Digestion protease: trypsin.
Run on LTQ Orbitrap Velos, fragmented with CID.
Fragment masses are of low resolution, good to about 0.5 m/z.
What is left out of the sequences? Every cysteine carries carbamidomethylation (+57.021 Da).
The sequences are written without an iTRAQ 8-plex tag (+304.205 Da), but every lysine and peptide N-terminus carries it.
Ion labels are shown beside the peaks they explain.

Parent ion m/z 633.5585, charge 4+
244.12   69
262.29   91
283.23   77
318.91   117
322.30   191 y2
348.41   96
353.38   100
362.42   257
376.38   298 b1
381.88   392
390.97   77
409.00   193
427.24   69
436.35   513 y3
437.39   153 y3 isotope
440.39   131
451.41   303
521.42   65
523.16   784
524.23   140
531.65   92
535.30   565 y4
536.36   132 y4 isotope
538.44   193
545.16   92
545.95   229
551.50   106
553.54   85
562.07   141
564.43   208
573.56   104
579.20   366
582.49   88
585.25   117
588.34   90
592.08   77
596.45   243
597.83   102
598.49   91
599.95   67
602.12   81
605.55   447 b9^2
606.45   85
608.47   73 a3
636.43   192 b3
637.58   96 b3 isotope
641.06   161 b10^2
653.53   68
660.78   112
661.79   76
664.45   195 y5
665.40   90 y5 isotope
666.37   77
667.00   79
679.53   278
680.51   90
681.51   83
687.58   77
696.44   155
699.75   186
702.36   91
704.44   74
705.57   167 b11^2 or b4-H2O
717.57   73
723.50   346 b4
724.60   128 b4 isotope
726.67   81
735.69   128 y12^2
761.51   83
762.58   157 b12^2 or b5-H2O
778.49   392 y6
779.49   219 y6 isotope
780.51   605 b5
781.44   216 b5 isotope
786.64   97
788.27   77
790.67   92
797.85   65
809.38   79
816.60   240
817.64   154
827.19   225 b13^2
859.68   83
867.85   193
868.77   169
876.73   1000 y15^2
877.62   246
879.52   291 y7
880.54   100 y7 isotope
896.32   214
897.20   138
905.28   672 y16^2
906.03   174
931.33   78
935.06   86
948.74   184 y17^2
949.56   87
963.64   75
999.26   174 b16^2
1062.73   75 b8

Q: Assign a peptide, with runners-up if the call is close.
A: AM(ox)LSGPGQFAENETNEVNFR
How sure: very strong, 99%

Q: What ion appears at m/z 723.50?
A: Ion b4 is the peak at m/z 723.50: the first 4 residues (AMLS), charge 1+.

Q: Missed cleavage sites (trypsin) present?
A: No, none.